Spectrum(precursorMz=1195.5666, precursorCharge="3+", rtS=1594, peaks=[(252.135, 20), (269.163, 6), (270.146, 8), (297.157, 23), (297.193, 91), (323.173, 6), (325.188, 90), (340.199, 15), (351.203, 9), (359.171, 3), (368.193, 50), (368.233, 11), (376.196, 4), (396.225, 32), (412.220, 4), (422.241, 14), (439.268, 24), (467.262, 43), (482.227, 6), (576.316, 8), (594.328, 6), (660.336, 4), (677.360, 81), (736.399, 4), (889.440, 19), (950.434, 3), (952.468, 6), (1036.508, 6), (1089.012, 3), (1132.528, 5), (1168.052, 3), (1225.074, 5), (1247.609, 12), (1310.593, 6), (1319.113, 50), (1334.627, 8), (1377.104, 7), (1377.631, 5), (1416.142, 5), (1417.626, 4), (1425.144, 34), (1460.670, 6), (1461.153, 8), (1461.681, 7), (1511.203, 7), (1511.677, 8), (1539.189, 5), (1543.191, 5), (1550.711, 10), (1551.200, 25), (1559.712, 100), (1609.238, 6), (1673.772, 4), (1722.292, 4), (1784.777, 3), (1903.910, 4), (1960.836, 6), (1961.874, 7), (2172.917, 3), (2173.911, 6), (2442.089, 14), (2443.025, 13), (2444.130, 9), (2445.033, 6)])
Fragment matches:
376.196	y3 +SNR
576.316	y5 +SL
677.360	y6 +T
889.440	y8 +PD
1036.508	y9 +F
1247.609	y11 +PN
1334.627	y12 +S
1903.910	y18
952.468	y18^2
1089.012	y21^2 +GSE
1132.528	y22^2 +S
1168.052	y23^2 +A
1225.074	y24^2 +N
1319.113	y26^2 +GM
1425.144	y28^2 +PD
1460.670	y29^2 +A
1511.203	y30^2 +T
1559.712	y31^2 +P
1609.238	y32^2 +V
297.157	b4
368.193	b5 +A
467.262	b6 +V
736.399	b9 +PTA
359.171	y3-17
660.336	y6-17
1673.772	y16-17
1310.593	y26-17^2
1416.142	y28-18^2
1550.711	y31-18^2
1551.200	y31-17^2
269.163	a4
340.199	a5
439.268	a6
252.135	internal-PTA-18
270.146	internal-PTA
325.188	internal-PGAV
422.241	internal-PGAVP
482.227	internal-PTAPD
Candidates, best first:
1. AAPGAVPTAPDGMNASGSEGREAGVSPNFPDTSLSNR - 0.99
Modifications: none | Monoisotopic mass: 3583.6598 Da | Mass error: +5.1 ppm | Intensity explained: 72%

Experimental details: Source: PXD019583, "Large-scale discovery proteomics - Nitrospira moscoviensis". Sample: Nitrospira moscoviensis. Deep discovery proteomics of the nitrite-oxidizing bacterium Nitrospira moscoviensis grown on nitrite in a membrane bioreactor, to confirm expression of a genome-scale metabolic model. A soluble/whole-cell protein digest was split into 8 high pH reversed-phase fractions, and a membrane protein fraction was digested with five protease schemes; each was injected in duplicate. Sample conditions: strain: M-1; genome: NZ_CP011801.1; material: cells; medium: NOB mineral salts medium with nitrite; setting: membrane bioreactor, steady state; extract: membrane protein fraction (DDM solubilised). The peptides result from digestion with trypsin. The spectra were recorded on Q Exactive.